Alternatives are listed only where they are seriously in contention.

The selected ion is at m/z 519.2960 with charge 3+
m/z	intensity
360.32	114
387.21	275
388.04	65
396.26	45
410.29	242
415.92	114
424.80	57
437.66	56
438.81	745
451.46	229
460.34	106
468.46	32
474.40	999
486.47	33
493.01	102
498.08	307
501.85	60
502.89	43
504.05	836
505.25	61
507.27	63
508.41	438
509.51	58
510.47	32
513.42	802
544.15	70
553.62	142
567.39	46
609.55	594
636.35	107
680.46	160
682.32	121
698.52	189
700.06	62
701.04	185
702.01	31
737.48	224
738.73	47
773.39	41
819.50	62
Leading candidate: [TMTpro]-YVS[Formyl]HGATGK[TMTpro] - highly likely, 90%
Calculated mass: 1554.8651 Da
Error: +0.7 ppm
Share of listed intensity explained: 63%
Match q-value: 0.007
Source protein: Argininosuccinate synthase (Ass1, P16460)
Organism: Mus musculus
Residues the ladder does not order: none
Peaks accounted for:
451.46	y1+
508.41	y2+
609.55	y3+
680.46	y4+
737.48	y5+
468.46	b1+
567.39	b2+
682.32	b3+
819.50	b4+
410.29	b4++
438.81	b5++
474.40	b6++
553.62	b8++
360.32	y5-H2O++
513.42	parent-H2O+++
509.51	y2+ iso1

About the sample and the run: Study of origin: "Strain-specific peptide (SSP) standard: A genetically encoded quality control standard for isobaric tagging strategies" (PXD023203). The sample was obtained from Mus musculus. A TMTpro 16-plex reference sample built from liver proteomes of eight genetically divergent mouse strains serves as a standard to measure reporter-ion interference, using peptides carrying strain-specific missense variants. The same mixed standard was injected in triplicate with three acquisition methods (high-resolution MS2, SPS-MS3, real-time-search MS3), each with and without FAIMS ion mobility. Sample conditions: material: liver; mixed channels: liver from 8 mouse strains (129S1/SvImJ, A/J, C57BL/6J, CAST/EiJ, NOD/ShiLtJ, NZO/HlLtJ, PWK/PhJ, WSB/EiJ). Cleavage enzyme: trypsin. How were the spectra acquired? On Orbitrap Eclipse, using CID. Fragment m/z values are accurate only to about 0.5.